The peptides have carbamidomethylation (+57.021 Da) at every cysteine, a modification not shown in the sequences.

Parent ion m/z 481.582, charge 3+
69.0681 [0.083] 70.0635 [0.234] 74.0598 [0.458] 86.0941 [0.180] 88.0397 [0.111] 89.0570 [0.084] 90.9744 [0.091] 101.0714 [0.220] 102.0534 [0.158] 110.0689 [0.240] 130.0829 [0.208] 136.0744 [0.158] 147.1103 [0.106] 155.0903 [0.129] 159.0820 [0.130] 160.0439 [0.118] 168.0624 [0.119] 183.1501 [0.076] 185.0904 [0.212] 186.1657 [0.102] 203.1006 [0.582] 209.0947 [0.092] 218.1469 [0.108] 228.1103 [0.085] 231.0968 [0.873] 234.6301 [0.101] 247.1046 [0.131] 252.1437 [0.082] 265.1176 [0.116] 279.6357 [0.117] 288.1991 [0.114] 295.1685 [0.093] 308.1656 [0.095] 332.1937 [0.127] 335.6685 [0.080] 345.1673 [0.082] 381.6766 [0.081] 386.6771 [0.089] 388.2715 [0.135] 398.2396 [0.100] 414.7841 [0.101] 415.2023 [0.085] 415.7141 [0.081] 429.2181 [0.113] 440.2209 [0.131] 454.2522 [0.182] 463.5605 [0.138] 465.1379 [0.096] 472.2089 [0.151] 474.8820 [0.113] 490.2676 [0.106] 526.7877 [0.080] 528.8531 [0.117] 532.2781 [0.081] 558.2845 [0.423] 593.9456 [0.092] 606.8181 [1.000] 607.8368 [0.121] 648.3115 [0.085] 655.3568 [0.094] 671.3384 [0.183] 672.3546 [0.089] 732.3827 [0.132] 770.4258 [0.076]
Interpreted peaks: 606.8181 [y12 2+], 231.0968 [b2], 203.1006 [a2], 74.0598 [y1 2+], 558.2845 [y6], 110.0689 [immonium H], 70.0635 [immonium P], 130.0829 [y1-NH3], 671.3384 [y13 2+], 454.2522 [y9 2+], 86.0941 [immonium L/I], 102.0534 [immonium E], 136.0744 [immonium Y], 332.1937 [y4], 218.1469 [y2], 147.1103 [y1], 386.6771 [b7 2+], 770.4258 [y8]
Call: TEYAAHVIPEGGAK
Confidence: 99%
Chemical formula: C64H99N17O21
Protein: FAD-dependent oxidoreductase (fixC, I3R5W1)
Location: 297-310
Protein's organism: Haloferax mediterranei
Precursor neutral mass: 1441.724 Da
Stretches of unproven order: Y3-A5, P9-E10

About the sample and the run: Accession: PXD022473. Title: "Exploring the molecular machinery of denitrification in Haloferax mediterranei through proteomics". Sample: Haloferax mediterranei ATCC 33500. The sample: strain: R-4 (ATCC 33500); material: membrane fraction (detergent micelles); genotype: wild type; treatment: anaerobic with 50 mM nitrate (denitrifying); time: 6 days anaerobic incubation; medium: 20% salt water with 0.5% yeast extract; extract: Triton X-100 solubilised membrane proteins; method: reversed-phase peptide LC, positive ESI QTOF, Auto MS/MS. Proteins were cut into peptides with trypsin. Fragment ions were generated by CID.